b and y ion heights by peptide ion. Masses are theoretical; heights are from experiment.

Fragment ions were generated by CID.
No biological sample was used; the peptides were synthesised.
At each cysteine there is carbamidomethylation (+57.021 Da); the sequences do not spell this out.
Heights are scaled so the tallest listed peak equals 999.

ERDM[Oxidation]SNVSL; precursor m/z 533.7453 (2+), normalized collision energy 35
mz[937.441]=4 y_8
mz[935.389]=101 b_8
mz[848.357]=999 b_7
mz[781.340]=38 y_7
mz[749.288]=113 b_6
mz[666.313]=5 y_6
mz[635.245]=35 b_5
mz[548.213]=45 b_4
mz[519.277]=51 y_5
mz[468.198]=883 b_8(2+)
mz[432.245]=31 y_4
mz[424.682]=301 b_7(2+)
mz[401.178]=47 b_3
mz[375.148]=18 b_6(2+)
mz[318.202]=48 y_3
mz[318.126]=48 b_5(2+)
mz[286.151]=38 b_2
mz[274.610]=3 b_4(2+)
mz[219.134]=645 y_2

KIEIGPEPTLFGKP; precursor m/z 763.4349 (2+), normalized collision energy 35
mz[1410.799]=115 b_13
mz[1397.767]=95 y_13
mz[1284.683]=230 y_12
mz[1282.704]=469 b_12
mz[1225.683]=756 b_11
mz[1155.641]=229 y_11
mz[1078.614]=546 b_10
mz[1042.557]=539 y_10
mz[985.535]=364 y_9
mz[965.530]=173 b_9
mz[888.483]=151 y_8
mz[864.483]=102 b_8
mz[767.430]=142 b_7
mz[705.903]=999 b_13(2+)
mz[699.387]=281 y_13(2+)
mz[662.387]=196 y_6
mz[642.845]=137 y_12(2+)
mz[641.856]=170 b_12(2+)
mz[638.387]=140 b_6
mz[613.345]=85 b_11(2+)
mz[578.324]=72 y_11(2+)
mz[561.340]=82 y_5
mz[541.334]=203 b_5
mz[493.271]=38 y_9(2+)
mz[484.313]=261 b_4
mz[483.269]=38 b_9(2+)
mz[448.255]=81 y_4
mz[384.219]=282 b_7(2+)
mz[380.224]=51 y_7(2+)
mz[371.229]=103 b_3
mz[301.187]=53 y_3
mz[244.166]=76 y_2
mz[242.186]=40 b_2

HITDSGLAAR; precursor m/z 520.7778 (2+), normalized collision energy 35
mz[903.489]=135 y_9
mz[866.437]=13 b_9
mz[795.400]=9 b_8
mz[790.405]=999 y_8
mz[724.362]=11 b_7
mz[689.358]=72 y_7
mz[611.278]=5 b_6
mz[574.331]=156 y_6
mz[554.257]=9 b_5
mz[487.299]=23 y_5
mz[467.225]=71 b_4
mz[452.248]=3 y_9(2+)
mz[433.722]=1 b_9(2+)
mz[430.277]=8 y_4
mz[398.203]=3 b_8(2+)
mz[362.685]=1 b_7(2+)
mz[352.198]=13 b_3
mz[317.193]=10 y_3
mz[306.143]=1 b_6(2+)
mz[251.150]=333 b_2
mz[246.156]=4 y_2
mz[244.153]=1 y_5(2+)
mz[175.119]=6 y_1

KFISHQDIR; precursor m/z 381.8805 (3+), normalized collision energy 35
mz[868.464]=1 y_7
mz[856.431]=1 b_7
mz[755.379]=56 y_6
mz[741.404]=1 b_6
mz[668.347]=15 y_5
mz[613.346]=56 b_5
mz[531.289]=219 y_4
mz[508.270]=746 y_8(2+)
mz[485.261]=48 b_8(2+)
mz[476.287]=23 b_4
mz[434.735]=312 y_7(2+)
mz[428.719]=406 b_7(2+)
mz[403.230]=118 y_3
mz[389.255]=12 b_3
mz[378.193]=6 y_6(2+)
mz[334.677]=67 y_5(2+)
mz[307.176]=105 b_5(2+)
mz[288.203]=999 y_2
mz[276.171]=21 b_2
mz[266.148]=54 y_4(2+)
mz[202.119]=3 y_3(2+)
mz[195.131]=2 b_3(2+)
mz[175.119]=56 y_1

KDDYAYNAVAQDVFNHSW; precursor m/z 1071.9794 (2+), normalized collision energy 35
mz[1938.862]=1 b_17
mz[1899.830]=54 y_16
mz[1851.830]=9 b_16
mz[1784.803]=108 y_15
mz[1714.771]=161 b_15
mz[1621.739]=114 y_14
mz[1600.728]=149 b_14
mz[1550.702]=218 y_13
mz[1453.659]=270 b_13
mz[1387.639]=279 y_12
mz[1354.591]=361 b_12
mz[1273.596]=286 y_11
mz[1239.564]=221 b_11
mz[1202.559]=393 y_10
mz[1111.505]=213 b_10
mz[1103.490]=999 y_9
mz[1040.468]=819 b_9
mz[1032.453]=216 y_8
mz[1007.932]=49 y_17(2+)
mz[969.935]=668 b_17(2+)
mz[950.418]=27 y_16(2+)
mz[941.400]=256 b_8
mz[926.418]=443 b_16(2+)
mz[904.395]=382 y_7
mz[892.905]=11 y_15(2+)
mz[870.363]=140 b_7
mz[811.373]=36 y_14(2+)
mz[789.368]=307 y_6
mz[775.855]=14 y_13(2+)
mz[756.320]=241 b_6
mz[727.333]=20 b_13(2+)
mz[694.323]=8 y_12(2+)
mz[690.299]=207 y_5
mz[637.302]=18 y_11(2+)
mz[620.286]=6 b_11(2+)
mz[593.257]=107 b_5
mz[556.256]=5 b_10(2+)
mz[552.249]=4 y_9(2+)
mz[543.231]=77 y_4
mz[522.219]=46 b_4
mz[429.188]=90 y_3
mz[359.156]=56 b_3
mz[292.129]=1 y_2

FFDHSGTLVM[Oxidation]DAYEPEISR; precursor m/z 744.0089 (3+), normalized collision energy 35
mz[1629.689]=23 b_14
mz[1500.646]=13 b_13
mz[1337.583]=35 b_12
mz[1325.604]=2 y_11
mz[1266.546]=11 b_11
mz[1226.536]=49 y_10
mz[1151.519]=26 b_10
mz[1079.500]=181 y_9
mz[1041.975]=1 y_18(2+)
mz[1028.454]=39 b_18(2+)
mz[1004.484]=215 b_9
mz[984.938]=94 b_17(2+)
mz[968.441]=14 y_17(2+)
mz[964.473]=110 y_8
mz[928.396]=31 b_16(2+)
mz[905.415]=88 b_8
mz[893.436]=781 y_7
mz[863.875]=5 b_15(2+)
mz[815.348]=633 b_14(2+)
mz[792.331]=58 b_7
mz[750.827]=33 b_13(2+)
mz[730.373]=496 y_6
mz[719.848]=28 y_12(2+)
mz[691.283]=14 b_6
mz[669.295]=577 b_12(2+)
mz[663.306]=86 y_11(2+)
mz[634.262]=120 b_5
mz[633.777]=159 b_11(2+)
mz[613.772]=226 y_10(2+)
mz[601.330]=999 y_5
mz[576.263]=115 b_10(2+)
mz[547.230]=17 b_4
mz[540.254]=16 y_9(2+)
mz[504.278]=34 y_4
mz[502.745]=39 b_9(2+)
mz[482.740]=13 y_8(2+)
mz[453.211]=15 b_8(2+)
mz[447.222]=21 y_7(2+)
mz[410.171]=9 b_3
mz[396.669]=1 b_7(2+)
mz[375.235]=34 y_3
mz[365.690]=6 y_6(2+)
mz[346.145]=1 b_6(2+)
mz[317.635]=2 b_5(2+)
mz[301.169]=68 y_5(2+)
mz[295.144]=4 b_2
mz[274.119]=2 b_4(2+)
mz[262.151]=41 y_2

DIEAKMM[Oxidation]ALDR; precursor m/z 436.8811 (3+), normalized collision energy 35
mz[951.475]=1 y_8
mz[906.406]=5 b_8
mz[835.369]=3 b_7
mz[752.343]=5 y_6
mz[688.333]=14 b_6
mz[621.302]=4 y_5
mz[597.305]=30 y_10(2+)
mz[567.762]=6 b_10(2+)
mz[557.293]=13 b_5
mz[540.762]=999 y_9(2+)
mz[510.249]=13 b_9(2+)
mz[476.241]=283 y_8(2+)
mz[474.267]=34 y_4
mz[453.707]=71 b_8(2+)
mz[440.723]=7 y_7(2+)
mz[429.198]=30 b_4
mz[418.188]=175 b_7(2+)
mz[403.230]=73 y_3
mz[376.675]=19 y_6(2+)
mz[358.161]=43 b_3
mz[311.155]=8 y_5(2+)
mz[290.146]=19 y_2
mz[279.150]=21 b_5(2+)
mz[237.637]=4 y_4(2+)
mz[229.118]=199 b_2
mz[202.119]=29 y_3(2+)
mz[175.119]=28 y_1

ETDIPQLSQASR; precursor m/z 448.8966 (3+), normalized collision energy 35
mz[886.474]=4 y_8
mz[884.436]=20 b_8
mz[797.404]=112 b_7
mz[789.421]=65 y_7
mz[684.320]=272 b_6
mz[661.363]=835 y_6
mz[608.320]=50 y_11(2+)
mz[557.796]=86 y_10(2+)
mz[556.261]=46 b_5
mz[548.279]=683 y_5
mz[500.283]=34 y_9(2+)
mz[461.247]=574 y_4
mz[459.209]=147 b_4
mz[443.741]=999 y_8(2+)
mz[395.214]=115 y_7(2+)
mz[346.124]=46 b_3
mz[333.188]=486 y_3
mz[331.185]=203 y_6(2+)
mz[274.643]=308 y_5(2+)
mz[262.151]=38 y_2
mz[231.127]=94 y_4(2+)
mz[231.098]=94 b_2
mz[175.119]=75 y_1
mz[167.098]=3 y_3(2+)